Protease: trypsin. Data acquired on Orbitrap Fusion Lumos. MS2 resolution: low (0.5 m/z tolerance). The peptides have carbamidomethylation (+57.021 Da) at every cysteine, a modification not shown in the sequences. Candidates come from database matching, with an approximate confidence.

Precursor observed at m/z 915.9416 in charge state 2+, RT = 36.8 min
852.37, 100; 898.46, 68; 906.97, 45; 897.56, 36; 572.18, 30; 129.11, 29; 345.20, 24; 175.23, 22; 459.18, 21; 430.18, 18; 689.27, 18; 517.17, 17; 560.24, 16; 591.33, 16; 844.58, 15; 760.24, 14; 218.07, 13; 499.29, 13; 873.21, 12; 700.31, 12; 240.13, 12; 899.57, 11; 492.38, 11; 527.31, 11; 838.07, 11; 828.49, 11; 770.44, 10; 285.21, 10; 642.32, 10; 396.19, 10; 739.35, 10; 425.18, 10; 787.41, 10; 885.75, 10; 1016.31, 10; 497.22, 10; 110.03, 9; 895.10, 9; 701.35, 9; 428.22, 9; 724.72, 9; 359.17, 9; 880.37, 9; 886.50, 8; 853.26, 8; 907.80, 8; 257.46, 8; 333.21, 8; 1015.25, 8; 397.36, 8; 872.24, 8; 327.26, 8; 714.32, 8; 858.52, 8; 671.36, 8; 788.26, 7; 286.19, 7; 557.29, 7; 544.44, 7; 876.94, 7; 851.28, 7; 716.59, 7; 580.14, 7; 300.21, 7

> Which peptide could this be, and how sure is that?
- EKGAQNGCIIAGDSPDAK [0.98]

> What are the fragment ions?
| m/z | ion |
|---|---|
| 129.11 | y1-H2O |
| 218.07 | y2 |
| 240.13 | b2-H2O |
| 333.21 | y3 |
| 430.18 | y4 |
| 497.22 | b5-NH3 |
| 517.17 | y5 |
| 671.36 | y7-H2O |
| 689.27 | y7 |
| 714.32 | y14-H2O++ |
| 760.24 | y8 |
| 787.41 | y16++ |
| 851.28 | y17++ |
| 873.21 | y9 |
| 906.97 | precursor-H2O++ |

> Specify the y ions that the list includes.
y2, y3, y4, y5, y7, y8, y9, y16 and y17.

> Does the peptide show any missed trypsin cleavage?
Yes; the enzyme missed 1, after K2.

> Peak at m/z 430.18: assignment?
mz=430.18; ion=y4; description=the last 4 residues (PDAK), charge 1+